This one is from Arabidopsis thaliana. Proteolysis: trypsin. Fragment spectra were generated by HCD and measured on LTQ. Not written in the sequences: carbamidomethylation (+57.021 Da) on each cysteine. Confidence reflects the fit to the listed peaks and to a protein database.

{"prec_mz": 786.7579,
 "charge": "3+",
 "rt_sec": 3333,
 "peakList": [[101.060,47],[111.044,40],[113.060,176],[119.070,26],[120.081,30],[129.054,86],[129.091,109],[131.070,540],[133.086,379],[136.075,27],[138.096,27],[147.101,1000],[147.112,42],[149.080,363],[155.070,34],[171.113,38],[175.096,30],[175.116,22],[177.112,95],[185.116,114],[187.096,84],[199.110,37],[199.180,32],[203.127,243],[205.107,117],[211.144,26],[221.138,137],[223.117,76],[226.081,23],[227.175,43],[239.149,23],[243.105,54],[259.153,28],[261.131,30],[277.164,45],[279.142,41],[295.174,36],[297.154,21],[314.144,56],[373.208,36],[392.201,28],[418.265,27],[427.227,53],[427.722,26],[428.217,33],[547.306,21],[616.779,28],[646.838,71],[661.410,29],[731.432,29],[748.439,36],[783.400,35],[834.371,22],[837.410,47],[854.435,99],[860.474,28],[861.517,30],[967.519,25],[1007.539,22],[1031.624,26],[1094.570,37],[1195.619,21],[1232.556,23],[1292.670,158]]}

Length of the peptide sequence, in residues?
Its length is 23 residues.

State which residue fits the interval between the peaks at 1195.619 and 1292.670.
It works out to 97.051, which fits proline (P) (residue mass 97.053).

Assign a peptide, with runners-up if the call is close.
{"NQALIDAGAIVPTSFEALESAIK": "99%"}

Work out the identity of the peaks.
147.112 = y1+, 418.265 = y4+, 547.306 = y5+, 731.432 = y7+, 860.474 = y8+, 1007.539 = y9+, 1094.570 = y10+, 1195.619 = y11+, 1292.670 = y12+, 646.838 = y12++, 243.105 = b2+, 314.144 = b3+, 427.227 = b4+, 783.400 = b8+, 854.435 = b9+, 967.519 = b10+, 226.081 = b2-NH3+, 837.410 = b9-NH3+, 120.081 = immonium F

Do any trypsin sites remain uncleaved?
It has none.

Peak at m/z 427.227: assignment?
m/z 427.227 is b4+: the first 4 residues (NQAL), charge 1+.